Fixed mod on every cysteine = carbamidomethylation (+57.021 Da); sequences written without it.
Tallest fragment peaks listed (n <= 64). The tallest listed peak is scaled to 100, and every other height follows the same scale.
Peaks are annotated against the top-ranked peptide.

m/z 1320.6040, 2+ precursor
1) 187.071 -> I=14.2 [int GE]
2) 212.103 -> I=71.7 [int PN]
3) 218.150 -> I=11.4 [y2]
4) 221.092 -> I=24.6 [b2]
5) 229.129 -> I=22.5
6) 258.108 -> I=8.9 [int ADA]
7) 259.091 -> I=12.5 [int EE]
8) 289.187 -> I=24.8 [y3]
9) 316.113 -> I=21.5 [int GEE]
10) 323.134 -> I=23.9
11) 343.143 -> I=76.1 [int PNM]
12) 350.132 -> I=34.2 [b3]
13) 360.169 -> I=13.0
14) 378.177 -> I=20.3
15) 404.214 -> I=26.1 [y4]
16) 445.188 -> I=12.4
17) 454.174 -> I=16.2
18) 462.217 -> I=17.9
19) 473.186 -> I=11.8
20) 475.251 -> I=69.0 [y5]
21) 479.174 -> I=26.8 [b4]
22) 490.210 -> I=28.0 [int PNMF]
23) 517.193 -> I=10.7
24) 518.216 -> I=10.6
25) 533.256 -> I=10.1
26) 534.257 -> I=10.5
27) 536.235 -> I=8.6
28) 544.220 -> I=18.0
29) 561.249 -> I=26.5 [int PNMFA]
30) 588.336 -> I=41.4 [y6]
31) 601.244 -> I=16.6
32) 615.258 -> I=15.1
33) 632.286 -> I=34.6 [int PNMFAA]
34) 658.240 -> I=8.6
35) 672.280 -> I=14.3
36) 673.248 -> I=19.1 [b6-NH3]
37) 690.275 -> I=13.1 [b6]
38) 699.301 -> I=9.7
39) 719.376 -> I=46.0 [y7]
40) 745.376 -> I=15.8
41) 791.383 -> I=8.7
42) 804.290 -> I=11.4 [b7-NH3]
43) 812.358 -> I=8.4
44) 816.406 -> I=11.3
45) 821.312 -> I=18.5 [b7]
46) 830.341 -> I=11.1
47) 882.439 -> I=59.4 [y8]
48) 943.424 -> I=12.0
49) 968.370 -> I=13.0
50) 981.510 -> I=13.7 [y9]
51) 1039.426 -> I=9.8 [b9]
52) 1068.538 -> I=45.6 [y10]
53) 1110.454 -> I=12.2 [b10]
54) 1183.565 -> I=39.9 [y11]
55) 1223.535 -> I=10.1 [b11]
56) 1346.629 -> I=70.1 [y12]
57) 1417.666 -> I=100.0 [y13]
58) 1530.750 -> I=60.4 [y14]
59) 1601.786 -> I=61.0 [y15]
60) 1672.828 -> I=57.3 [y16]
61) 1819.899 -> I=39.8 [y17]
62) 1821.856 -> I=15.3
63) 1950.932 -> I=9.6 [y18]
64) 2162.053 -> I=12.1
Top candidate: YGEEPNMFAALAYDSVYMIADAAK
Confidence in the match: 99%
Elemental formula: C119H174N26O38S2 | Precursor mass error: +0.4 ppm | Bond coverage: 20 of 23 | Source protein: ABC transporter substrate-binding protein (IGS65_000420, A0AAX1K2I9) | Location: 311-334 | Protein's organism: Streptococcus mutans | Precursor neutral mass: 2639.193 Da | Order not shown by the fragments: Y1-G2, P5-N6, A23-K24

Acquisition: The sample originates from Streptococcus mutans serotype C. Recorded for this sample: material: cytoplasmic membrane; medium: Terleckyj defined medium; genotype: sfp deletion. Digested with trypsin. Instrument = Q Exactive HF.